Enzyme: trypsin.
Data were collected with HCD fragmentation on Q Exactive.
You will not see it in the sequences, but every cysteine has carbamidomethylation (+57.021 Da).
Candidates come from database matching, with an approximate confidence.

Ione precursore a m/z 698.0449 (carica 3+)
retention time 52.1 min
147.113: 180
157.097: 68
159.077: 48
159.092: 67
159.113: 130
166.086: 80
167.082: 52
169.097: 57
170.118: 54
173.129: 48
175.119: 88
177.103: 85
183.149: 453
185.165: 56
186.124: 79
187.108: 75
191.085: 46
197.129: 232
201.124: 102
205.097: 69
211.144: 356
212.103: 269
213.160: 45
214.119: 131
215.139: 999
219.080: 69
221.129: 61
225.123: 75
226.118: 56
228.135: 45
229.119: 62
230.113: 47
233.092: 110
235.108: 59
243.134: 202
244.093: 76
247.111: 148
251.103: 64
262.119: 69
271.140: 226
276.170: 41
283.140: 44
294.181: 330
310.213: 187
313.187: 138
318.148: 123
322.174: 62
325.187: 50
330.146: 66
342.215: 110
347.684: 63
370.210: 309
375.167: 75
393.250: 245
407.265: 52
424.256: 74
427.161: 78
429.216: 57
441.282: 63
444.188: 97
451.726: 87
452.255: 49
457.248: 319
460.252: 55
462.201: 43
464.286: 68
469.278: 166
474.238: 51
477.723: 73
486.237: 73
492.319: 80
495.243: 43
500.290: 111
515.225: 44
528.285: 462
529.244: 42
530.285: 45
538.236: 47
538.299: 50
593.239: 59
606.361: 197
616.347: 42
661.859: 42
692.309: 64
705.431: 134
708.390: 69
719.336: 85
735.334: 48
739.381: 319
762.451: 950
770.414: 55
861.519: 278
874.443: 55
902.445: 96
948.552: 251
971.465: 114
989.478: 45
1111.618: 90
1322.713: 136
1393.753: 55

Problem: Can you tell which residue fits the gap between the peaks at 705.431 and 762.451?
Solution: Gap 57.020: glycine (G), residue mass 57.021.

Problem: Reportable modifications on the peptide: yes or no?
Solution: Yes. To be listed: oxidation on M6.

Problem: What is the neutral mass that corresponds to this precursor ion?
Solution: The m/z less the proton mass (1.00728), all multiplied by 3, is 2091.113 Da.

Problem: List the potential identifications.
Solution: EIPIVM[Oxidation]APNYSVGVNVVFK
ID confidence: confident

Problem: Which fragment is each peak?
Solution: 147.113 [y1], 197.129 [y3++], 215.139 [a2], 225.123 [b2-H2O], 243.134 [b2], 271.140 [internal GVN], 276.170 [y2-H2O], 283.140 [internal APN], 294.181 [y2], 310.213 [internal PIV], 313.187 [internal VNV], 318.148 [internal VM[Oxidation]A], 322.174 [b3-H2O], 370.210 [internal VGVN], 375.167 [internal PNY], 393.250 [y3], 457.248 [internal PIVM[Oxidation]], 460.252 [internal NVVF], 462.201 [internal PNYS], 492.319 [y4], 528.285 [internal PIVM[Oxidation]A], 606.361 [y5], 661.859 [y12++], 705.431 [y6], 762.451 [y7], 770.414 [b7], 861.519 [y8], 948.552 [y9], 1111.618 [y10], 1322.713 [y12], 1393.753 [y13]

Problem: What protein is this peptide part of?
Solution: 4-hydroxy-tetrahydrodipicolinate reductase (dapB, B6ENC8), residues 116 to 134.

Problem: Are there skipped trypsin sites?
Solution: It has none.

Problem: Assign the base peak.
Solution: m/z 215.139 is a2: the first 2 residues (EI), charge 1+, minus CO.